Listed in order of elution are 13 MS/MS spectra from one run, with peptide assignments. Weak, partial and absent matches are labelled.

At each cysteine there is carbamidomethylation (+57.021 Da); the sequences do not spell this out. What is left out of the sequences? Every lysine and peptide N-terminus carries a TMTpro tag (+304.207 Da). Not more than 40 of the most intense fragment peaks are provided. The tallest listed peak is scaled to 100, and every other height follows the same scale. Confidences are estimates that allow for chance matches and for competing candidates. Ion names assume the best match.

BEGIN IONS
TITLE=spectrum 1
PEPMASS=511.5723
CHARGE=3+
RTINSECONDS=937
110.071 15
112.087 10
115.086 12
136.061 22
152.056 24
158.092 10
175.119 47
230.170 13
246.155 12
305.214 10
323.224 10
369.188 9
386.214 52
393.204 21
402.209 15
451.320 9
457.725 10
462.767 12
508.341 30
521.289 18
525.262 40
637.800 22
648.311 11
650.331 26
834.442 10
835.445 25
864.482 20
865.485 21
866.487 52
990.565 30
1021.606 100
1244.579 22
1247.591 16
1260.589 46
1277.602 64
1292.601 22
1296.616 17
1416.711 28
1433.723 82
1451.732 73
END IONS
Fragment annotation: 175.119 is y1 +R | 386.214 is y3 +PN | 521.289 is b2 +SE | 650.331 is b3 +E | 158.092 is y1-NH3 | 369.188 is y3-NH3 | 393.204 is y7-H3PO4²⁺ | 457.725 is y8-H3PO4²⁺ | 525.262 is b7-H3PO4²⁺ | 1260.589 is b9-H3PO4 | 112.087 is immonium R-NH3 | 305.214 is cleaved tag
ID: SEESRSS[Phospho]PNR [0.50]; else SEES[Phospho]RSSPNR [0.35]; else something unlisted [0.15]
Observed mass: 1531.695 Da

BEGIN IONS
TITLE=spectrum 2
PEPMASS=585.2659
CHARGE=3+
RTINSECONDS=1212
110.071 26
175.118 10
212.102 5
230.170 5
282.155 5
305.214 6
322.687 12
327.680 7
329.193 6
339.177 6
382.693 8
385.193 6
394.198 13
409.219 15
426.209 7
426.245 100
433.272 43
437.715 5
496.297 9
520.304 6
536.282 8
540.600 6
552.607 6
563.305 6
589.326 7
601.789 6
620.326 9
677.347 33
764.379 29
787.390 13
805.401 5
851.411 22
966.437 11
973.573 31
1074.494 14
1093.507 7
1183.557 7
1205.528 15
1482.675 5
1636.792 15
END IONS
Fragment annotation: 175.118 is y1 +R | 329.193 is y3 +GP | 426.245 is y4 +P | 563.305 is y5 +H | 282.155 is y5²⁺ | 620.326 is y6 +G | 677.347 is y7 +G | 339.177 is y7²⁺ | 764.379 is y8 +S | 382.693 is y8²⁺ | 851.411 is y9 +S | 426.209 is y9²⁺ | 966.437 is y10 +D | 433.272 is b1 +Q | 520.304 is b2 +S | 409.219 is y4-NH3 | 589.326 is b3-H3PO4 | 805.401 is b5-H3PO4 | 1093.507 is b9-H3PO4 | 552.607 is prec-H3PO4³⁺ | 110.071 is immonium H | 305.214 is cleaved tag
ID: QSS[Phospho]TDSSGGHPGPR [0.85]; else QSST[Phospho]DSSGGHPGPR [0.15]
Observed mass: 1752.776 Da

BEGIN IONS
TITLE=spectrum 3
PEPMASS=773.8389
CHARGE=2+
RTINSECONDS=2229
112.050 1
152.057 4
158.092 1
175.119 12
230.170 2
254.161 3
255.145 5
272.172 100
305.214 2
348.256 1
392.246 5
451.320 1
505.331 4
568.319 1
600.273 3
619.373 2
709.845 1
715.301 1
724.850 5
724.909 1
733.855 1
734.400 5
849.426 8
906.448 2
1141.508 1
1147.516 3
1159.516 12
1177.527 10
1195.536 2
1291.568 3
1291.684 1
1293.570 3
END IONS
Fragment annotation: 175.119 is y1 +R | 272.172 is y2 +P | 392.246 is b1 +S | 505.331 is b2 +I | 619.373 is b3 +N | 734.400 is b4 +D | 849.426 is b5 +D | 906.448 is b6 +G | 158.092 is y1-NH3 | 254.161 is y2-H2O | 255.145 is y2-NH3 | 600.273 is y6-H3PO4 | 715.301 is y7-H3PO4 | 1177.527 is b9-H3PO4 | 724.850 is prec-H3PO4²⁺ | 305.214 is cleaved tag
ID: SINDDGSS[Phospho]DPR [0.50]; else SINDDGS[Phospho]SDPR [0.50]
Observed mass: 1545.663 Da

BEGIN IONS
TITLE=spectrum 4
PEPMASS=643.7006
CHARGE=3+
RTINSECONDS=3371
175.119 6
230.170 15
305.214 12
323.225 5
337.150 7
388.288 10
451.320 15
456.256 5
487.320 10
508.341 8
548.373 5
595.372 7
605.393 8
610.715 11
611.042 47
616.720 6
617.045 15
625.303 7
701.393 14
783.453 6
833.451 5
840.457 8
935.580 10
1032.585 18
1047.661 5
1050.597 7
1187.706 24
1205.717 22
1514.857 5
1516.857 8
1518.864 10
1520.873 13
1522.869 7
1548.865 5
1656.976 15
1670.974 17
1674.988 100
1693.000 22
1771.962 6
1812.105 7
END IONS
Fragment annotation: 451.320 is y1 +K | 508.341 is y2 +G | 595.372 is y3 +S | 783.453 is y5 +ST | 935.580 is b3-H3PO4 | 611.042 is prec-H3PO4³⁺ | 305.214 is cleaved tag
ID: KES[Phospho]LSTSGK [0.90]
Observed mass: 1928.080 Da

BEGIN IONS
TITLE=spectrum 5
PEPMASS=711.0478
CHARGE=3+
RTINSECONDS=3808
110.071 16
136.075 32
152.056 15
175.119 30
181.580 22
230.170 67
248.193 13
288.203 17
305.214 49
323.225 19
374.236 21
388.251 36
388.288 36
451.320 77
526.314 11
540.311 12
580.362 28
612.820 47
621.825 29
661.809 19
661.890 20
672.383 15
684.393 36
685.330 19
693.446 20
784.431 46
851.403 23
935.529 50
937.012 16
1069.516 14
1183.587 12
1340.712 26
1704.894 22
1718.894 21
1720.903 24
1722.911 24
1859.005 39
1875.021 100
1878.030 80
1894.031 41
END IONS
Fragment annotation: 451.320 is y1 +K | 580.362 is y2 +E | 693.446 is y3 +L | 526.314 is b4-H3PO4²⁺ | 1340.712 is b7-H3PO4 | 305.214 is cleaved tag
ID: MNKS[Phospho]SSDLEK [0.80]; else something unlisted [0.20]
Observed mass: 2130.122 Da

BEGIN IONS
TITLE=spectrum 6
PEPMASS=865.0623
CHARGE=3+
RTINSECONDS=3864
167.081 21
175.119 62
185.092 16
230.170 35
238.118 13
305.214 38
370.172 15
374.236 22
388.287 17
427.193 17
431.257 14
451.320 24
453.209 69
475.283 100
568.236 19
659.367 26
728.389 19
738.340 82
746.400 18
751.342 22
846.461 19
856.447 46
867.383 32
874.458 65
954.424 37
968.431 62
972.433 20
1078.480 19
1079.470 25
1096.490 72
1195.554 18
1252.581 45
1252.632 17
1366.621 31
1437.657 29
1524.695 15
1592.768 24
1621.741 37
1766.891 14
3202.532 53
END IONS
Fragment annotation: 175.119 is y1 +R | 453.209 is y3 +YD | 568.236 is y4 +D | 738.340 is y6 +GL | 867.383 is y7 +E | 968.431 is y8 +T | 1096.490 is y9 +Q | 1195.554 is y10 +V | 1252.581 is y11 +G | 1366.621 is y12 +N | 1437.657 is y13 +A | 1524.695 is y14 +S | 1621.741 is y15 +P | 972.433 is b6 | 1078.480 is y9-H2O | 1079.470 is y9-NH3 | 475.283 is b2-H3PO4 | 659.367 is b4-H3PO4 | 746.400 is b5-H3PO4 | 874.458 is b6-H3PO4 | 954.424 is b6-H2O | 167.081 is internal PS-H2O | 185.092 is internal PS | 370.172 is internal PSAN | 427.193 is internal PSANG | 305.214 is cleaved tag
ID: S[Phospho]TPSSQPSANGVQTEGLDYDR [0.65]; else ST[Phospho]PSSQPSANGVQTEGLDYDR [0.30]
Observed mass: 2592.165 Da

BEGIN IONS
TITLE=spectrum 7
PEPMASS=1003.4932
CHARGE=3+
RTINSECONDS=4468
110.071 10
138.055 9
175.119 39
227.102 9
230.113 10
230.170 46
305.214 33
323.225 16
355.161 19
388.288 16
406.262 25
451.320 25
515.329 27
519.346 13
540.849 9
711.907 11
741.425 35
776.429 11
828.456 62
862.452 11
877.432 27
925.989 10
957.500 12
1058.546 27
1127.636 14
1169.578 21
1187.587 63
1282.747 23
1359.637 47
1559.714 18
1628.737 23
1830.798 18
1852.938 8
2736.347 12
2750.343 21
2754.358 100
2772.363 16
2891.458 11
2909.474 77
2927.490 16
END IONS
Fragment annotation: 175.119 is y1 +R | 515.329 is y4 +QLV | 741.425 is y6 +PE | 828.456 is y7 +S | 957.500 is y8 +E | 1058.546 is y9 +T | 1187.587 is y10 +E | 1359.637 is y12 +GD | 1559.714 is y14 +AE | 406.262 is b1 +T | 519.346 is b2 +L | 540.849 is b4²⁺ +KE | 1282.747 is b6 +SD | 1169.578 is y10-H2O | 1628.737 is y15-H3PO4 | 1830.798 is y17-H3PO4 | 711.907 is b8-H3PO4²⁺ | 776.429 is b9-H3PO4²⁺ | 862.452 is b11-H3PO4²⁺ | 1852.938 is b12-H3PO4 | 2736.347 is b20-H3PO4 | 227.102 is internal PE | 355.161 is internal PEQ | 305.214 is cleaved tag
ID: TLKESDS[Phospho]AEGDETESPEQLVR [0.98]
Observed mass: 3007.458 Da

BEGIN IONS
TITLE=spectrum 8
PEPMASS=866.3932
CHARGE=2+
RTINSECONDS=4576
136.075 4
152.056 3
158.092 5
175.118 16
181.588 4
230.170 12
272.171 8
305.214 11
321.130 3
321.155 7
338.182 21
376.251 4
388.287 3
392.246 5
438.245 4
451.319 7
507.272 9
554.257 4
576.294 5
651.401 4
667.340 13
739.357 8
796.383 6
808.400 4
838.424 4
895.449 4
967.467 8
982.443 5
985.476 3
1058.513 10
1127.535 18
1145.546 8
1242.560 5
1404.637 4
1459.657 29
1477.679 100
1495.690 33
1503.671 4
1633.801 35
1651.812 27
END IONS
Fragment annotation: 175.118 is y1 +R | 338.182 is y2 +Y | 554.257 is y4 +SE | 667.340 is y5 +L | 796.383 is y6 +E | 895.449 is y7 +V | 1058.513 is y8 +Y | 392.246 is b1 +S | 507.272 is b2 +D | 158.092 is y1-NH3 | 321.155 is y2-NH3 | 1127.535 is y9-H3PO4 | 1242.560 is y10-H3PO4 | 576.294 is b3-H3PO4 | 739.357 is b4-H3PO4 | 838.424 is b5-H3PO4 | 967.467 is b6-H3PO4 | 136.075 is immonium Y | 305.214 is cleaved tag
ID: SDS[Phospho]YVELSEYR [0.99]
Observed mass: 1730.772 Da

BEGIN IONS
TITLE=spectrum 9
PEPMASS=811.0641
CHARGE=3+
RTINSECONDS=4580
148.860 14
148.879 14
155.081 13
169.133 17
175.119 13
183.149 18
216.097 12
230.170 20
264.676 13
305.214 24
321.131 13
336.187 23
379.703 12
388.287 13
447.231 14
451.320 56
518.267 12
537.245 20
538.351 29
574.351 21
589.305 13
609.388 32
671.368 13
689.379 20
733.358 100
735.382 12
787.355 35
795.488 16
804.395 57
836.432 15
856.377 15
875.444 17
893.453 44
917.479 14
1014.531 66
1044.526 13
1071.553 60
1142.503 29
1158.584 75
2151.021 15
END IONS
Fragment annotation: 175.119 is y1 +R | 447.231 is y5 | 518.267 is y6 +A | 589.305 is y7 +A | 733.358 is y9 +GS | 804.395 is y10 +A | 917.479 is y11 +L | 1014.531 is y12 +P | 1071.553 is y13 +G | 1158.584 is y14 +S | 787.355 is b4 | 574.351 is b3-H3PO4 | 689.379 is b4-H3PO4 | 856.377 is b5-H2O | 1142.503 is b8-H2O | 155.081 is internal GP | 216.097 is internal SQ | 305.214 is cleaved tag
ID: SS[Phospho]IDSQASLSGPLAGSAAGSGAR [0.60]; else S[Phospho]SIDSQASLSGPLAGSAAGSGAR [0.40]
Observed mass: 2430.170 Da

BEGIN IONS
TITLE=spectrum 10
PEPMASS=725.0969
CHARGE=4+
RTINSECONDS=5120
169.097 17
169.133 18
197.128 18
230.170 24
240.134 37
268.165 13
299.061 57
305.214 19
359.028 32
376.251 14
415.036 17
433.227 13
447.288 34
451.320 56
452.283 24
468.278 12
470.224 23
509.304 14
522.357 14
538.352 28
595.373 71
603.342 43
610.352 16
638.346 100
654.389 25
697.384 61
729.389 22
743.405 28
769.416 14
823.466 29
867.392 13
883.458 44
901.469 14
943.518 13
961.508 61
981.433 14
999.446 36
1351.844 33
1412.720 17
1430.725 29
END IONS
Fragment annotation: 451.320 is y1 +K | 538.352 is y2 +S | 595.373 is y3 +G | 823.466 is y5 +PM | 376.251 is b1 +A | 447.288 is b2 +A | 999.446 is b7 | 603.342 is b4-H3PO4 | 867.392 is b6-H2O | 901.469 is b7-H3PO4 | 981.433 is b7-H2O | 240.134 is internal PAA | 268.165 is internal PVA | 470.224 is internal PVASD | 305.214 is cleaved tag
ID: AASS[Phospho]PSNPAALPVASDSS[Phospho]PMGSK [0.40]; else AASS[Phospho]PSNPAALPVAS[Phospho]DSSPMGSK [0.15]; else AASS[Phospho]PSNPAALPVASDS[Phospho]SPMGSK [0.15]; else AAS[Phospho]SPSNPAALPVASDSS[Phospho]PMGSK [0.10]; else something unlisted [0.20]
Observed mass: 2896.358 Da

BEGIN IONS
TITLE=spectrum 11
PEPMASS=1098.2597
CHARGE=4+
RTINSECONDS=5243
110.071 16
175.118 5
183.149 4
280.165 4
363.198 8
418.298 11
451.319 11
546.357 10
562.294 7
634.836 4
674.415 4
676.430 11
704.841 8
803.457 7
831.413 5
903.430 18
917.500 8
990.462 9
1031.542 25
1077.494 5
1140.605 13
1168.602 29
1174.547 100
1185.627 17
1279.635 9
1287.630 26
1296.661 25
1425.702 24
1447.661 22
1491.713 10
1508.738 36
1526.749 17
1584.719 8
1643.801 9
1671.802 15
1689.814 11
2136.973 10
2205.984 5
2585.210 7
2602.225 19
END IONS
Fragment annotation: 175.118 is y1 +R | 363.198 is y3 +ST | 903.430 is y7 | 990.462 is y8 +S | 1077.494 is y9 +S | 1174.547 is y10 +P | 1287.630 is y11 +L | 1447.661 is y12 +C | 1584.719 is y13 +H | 418.298 is b1 +L | 546.357 is b2 +Q | 674.415 is b3 +Q | 803.457 is b4 +E | 917.500 is b5 +N | 1031.542 is b6 +N | 1168.602 is b7 +H | 1296.661 is b8 +Q | 1425.702 is b9 +E | 1526.749 is b10 +T | 1689.814 is b11 +Y | 1279.635 is b8-NH3 | 704.841 is b9-NH3²⁺ | 1508.738 is b10-H2O | 1671.802 is b11-H2O | 1140.605 is a7 | 110.071 is immonium H
ID: LQQENNHQETYPLSVS[Phospho]PVENNHCLPSSPWQESTR [0.75]; else LQQENNHQETYPLS[Phospho]VSPVENNHCLPSSPWQESTR [0.20]
Observed mass: 4389.010 Da

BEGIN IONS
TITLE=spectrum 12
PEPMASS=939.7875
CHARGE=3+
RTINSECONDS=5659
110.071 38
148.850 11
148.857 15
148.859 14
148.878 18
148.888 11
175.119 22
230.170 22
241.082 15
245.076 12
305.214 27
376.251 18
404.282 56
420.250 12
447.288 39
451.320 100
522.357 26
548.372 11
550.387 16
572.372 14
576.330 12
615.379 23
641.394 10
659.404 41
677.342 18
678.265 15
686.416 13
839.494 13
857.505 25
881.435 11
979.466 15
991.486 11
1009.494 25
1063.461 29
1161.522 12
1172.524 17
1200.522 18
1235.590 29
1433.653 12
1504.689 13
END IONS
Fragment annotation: 175.119 is y1 +R | 881.435 is y7 | 1009.494 is y9 +GA | 1235.590 is y11 +PE | 404.282 is b1 +V | 572.372 is b3 +PA | 659.404 is b4 +S | 857.505 is b6 +PT | 991.486 is y9-H2O | 1433.653 is y13-H3PO4 | 1504.689 is y14-H3PO4 | 641.394 is b4-H2O | 839.494 is b6-H2O | 305.214 is cleaved tag
ID: VPASPTLSSAAES[Phospho]PEGASLYDEVR [0.80]; else something unlisted [0.20]
Observed mass: 2816.341 Da

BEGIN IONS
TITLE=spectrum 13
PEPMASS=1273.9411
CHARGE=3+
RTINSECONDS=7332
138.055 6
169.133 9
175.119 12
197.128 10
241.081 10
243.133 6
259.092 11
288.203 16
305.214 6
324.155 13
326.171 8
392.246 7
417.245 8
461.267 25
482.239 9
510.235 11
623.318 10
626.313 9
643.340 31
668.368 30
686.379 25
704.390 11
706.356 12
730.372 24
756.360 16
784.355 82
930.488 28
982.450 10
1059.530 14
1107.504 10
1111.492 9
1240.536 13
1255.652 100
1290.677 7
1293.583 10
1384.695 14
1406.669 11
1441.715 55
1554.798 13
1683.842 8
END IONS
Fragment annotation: 175.119 is y1 +R | 288.203 is y2 +L | 417.245 is y3 +E | 643.340 is y5 +PE | 730.372 is y6 +S | 930.488 is y8 +SL | 1059.530 is y9 +E | 1255.652 is y11 +PV | 1384.695 is y12 +E | 1441.715 is y13 +G | 1554.798 is y14 +L | 1683.842 is y15 +E | 392.246 is b1 +S | 784.355 is b4 +S[Phospho]PQ | 1107.504 is b7 +PPE | 1293.583 is b8 +W | 1406.669 is b9 +L | 626.313 is y5-NH3 | 461.267 is b2-H3PO4 | 686.379 is b4-H3PO4 | 756.360 is a4 | 169.133 is internal PV-CO | 197.128 is internal PV | 241.081 is internal EE-H2O | 243.133 is internal EL | 259.092 is internal EE | 324.155 is internal PPE | 326.171 is internal EPV | 510.235 is internal PPEW | 623.318 is internal PPEWL | 305.214 is cleaved tag
ID: SS[Phospho]PQPPEWLTEEEELELGEPVESLSPEELR [0.98]
Observed mass: 3818.801 Da

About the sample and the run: Taxonomy: Mus musculus. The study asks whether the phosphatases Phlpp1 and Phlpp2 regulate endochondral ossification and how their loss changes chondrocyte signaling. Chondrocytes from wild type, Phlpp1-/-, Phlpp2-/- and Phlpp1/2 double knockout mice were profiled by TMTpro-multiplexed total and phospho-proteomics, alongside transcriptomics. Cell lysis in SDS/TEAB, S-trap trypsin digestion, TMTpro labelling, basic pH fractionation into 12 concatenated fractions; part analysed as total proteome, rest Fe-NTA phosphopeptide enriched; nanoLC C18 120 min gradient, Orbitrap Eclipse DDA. Conditions of this sample: material: chondrocytes; extract: phosphopeptide enriched (Fe-NTA); fraction: 04. Protease for the digest: trypsin.